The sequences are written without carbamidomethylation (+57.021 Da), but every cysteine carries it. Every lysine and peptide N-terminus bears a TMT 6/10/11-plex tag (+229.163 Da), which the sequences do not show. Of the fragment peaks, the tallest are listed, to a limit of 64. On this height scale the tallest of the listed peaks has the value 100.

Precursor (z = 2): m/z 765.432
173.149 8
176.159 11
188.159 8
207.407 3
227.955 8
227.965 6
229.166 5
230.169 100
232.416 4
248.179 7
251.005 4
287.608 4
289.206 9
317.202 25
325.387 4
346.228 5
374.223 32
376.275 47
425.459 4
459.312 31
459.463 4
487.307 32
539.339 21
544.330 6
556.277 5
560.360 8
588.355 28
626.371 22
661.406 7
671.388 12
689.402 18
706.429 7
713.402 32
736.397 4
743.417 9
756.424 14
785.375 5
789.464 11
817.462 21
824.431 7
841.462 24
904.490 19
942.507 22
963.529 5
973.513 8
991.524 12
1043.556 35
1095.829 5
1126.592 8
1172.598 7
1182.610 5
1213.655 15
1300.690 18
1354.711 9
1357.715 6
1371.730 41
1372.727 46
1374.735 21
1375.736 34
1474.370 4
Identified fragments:
  230.169 intact tag
  376.275 y1
  1043.556 y7
  487.307 b3
  713.402 y4
  374.223 b2
  459.312 a3
  588.355 b4
  317.202 b1
  841.462 y5
  626.371 y3
  942.507 y6
  817.462 b6
  539.339 y2
  904.490 b7
  689.402 b5
  1213.655 y9
  756.424 precursor-H2O++
  991.524 b8
  671.388 b5-H2O
  789.464 a6
  289.206 a1
  560.360 a4
  973.513 b8-H2O
  824.431 y5-NH3
  661.406 a5
  963.529 a8
  346.228 a2
Best candidate: SGITTQSSYK [very strong, 99%]
PTMs: only the fixed ones | Calculated mass: 1528.8503 Da | Matched intensity: 66% | Protein: Kinesin-like protein subito (sub, Q9V877) | Position in protein: 368-377 | Precursor neutral mass: 1528.849 Da | Order not shown by the fragments: none

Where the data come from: Derived from Drosophila melanogaster. Recorded for this sample: material: embryos; time: 18-24 h after egg laying; extract: anti-HA immunoprecipitation; mixed conditions: BRWD3-HA IP and Oregon-R control IP, 3 replicates each. Proteins were digested with trypsin. Which instrument and fragmentation? Orbitrap Fusion and HCD.